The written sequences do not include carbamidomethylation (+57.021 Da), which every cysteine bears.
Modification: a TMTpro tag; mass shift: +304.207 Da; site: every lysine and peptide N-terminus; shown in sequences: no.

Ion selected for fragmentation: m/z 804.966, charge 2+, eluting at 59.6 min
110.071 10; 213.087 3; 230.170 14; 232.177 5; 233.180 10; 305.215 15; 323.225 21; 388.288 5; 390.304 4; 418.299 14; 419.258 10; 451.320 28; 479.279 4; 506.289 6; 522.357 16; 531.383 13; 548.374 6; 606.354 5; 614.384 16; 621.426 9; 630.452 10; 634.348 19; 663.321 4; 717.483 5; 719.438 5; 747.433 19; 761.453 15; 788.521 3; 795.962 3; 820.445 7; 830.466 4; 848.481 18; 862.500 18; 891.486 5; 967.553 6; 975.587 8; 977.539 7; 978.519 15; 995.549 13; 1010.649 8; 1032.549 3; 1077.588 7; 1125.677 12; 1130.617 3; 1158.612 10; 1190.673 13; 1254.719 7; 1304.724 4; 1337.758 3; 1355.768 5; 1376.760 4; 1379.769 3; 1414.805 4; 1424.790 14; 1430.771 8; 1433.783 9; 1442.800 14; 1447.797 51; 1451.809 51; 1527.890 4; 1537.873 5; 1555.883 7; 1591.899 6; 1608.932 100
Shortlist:
#1 NSQLTFYK | 99%
Elemental formula: C62[13C]14H119N13[15N]4O20 | Calculated mass: 1607.9168 Da | Bonds covered: 7 of 7 | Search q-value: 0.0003
Fragment assignments: y1 (451.32); y2 (614.38); y3 (761.45); y4 (862.50); y5 (975.59); y7 (1190.67); b1 (419.26); b2 (506.29); b3 (634.35); b4 (747.43); b5 (848.48); b6 (995.55); b7 (1158.61); b5-18 (830.47); b6-18 (977.54); b6-17 (978.52); a3 (606.35); a4 (719.44); a6 (967.55); a7 (1130.62); precursor-18(2+) (795.96); precursor (1608.93); whole tag (305.22)

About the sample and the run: The analysed material came from Rattus norvegicus. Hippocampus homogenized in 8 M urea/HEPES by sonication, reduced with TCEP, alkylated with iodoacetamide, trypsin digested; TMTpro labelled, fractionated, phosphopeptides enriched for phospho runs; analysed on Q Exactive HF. Sample conditions: material: hippocampus; time: aged (70 weeks old at start); tmt mix: ethanol gavage and water gavage rats; fraction: 13. Peptides were generated by digestion with trypsin. Instrument = Q Exactive HF.